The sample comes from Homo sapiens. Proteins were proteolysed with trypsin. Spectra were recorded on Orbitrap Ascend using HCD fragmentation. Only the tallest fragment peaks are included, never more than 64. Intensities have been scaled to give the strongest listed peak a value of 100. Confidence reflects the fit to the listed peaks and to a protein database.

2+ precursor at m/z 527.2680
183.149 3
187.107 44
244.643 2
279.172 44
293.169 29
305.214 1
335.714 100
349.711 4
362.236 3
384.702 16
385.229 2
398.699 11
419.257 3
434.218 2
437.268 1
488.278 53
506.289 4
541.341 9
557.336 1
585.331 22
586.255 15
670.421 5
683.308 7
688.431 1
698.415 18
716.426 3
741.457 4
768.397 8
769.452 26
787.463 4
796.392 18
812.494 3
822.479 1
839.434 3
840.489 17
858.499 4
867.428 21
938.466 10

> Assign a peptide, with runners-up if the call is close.
1. (tmtpro)-GGS(ph)PLAAP [99%]

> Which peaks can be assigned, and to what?
y2 = 187.107; b1 = 362.236; b2 = 419.257; b3 = 586.255; b4 = 683.308; b5 = 796.392; b6 = 867.428; b7 = 938.466; b3-H3PO4 = 488.278; b4-H3PO4 = 585.331; b5-H3PO4 = 698.415; b6-H3PO4 = 769.452; b7-H3PO4 = 840.489; a5 = 768.397; a6 = 839.434; intact tag = 305.214

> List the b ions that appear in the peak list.
b1, b2, b3, b4, b5, b6 and b7.

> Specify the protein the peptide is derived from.
Catenin delta-2 (CTNND2, Q9UQB3), residues 265 to 272.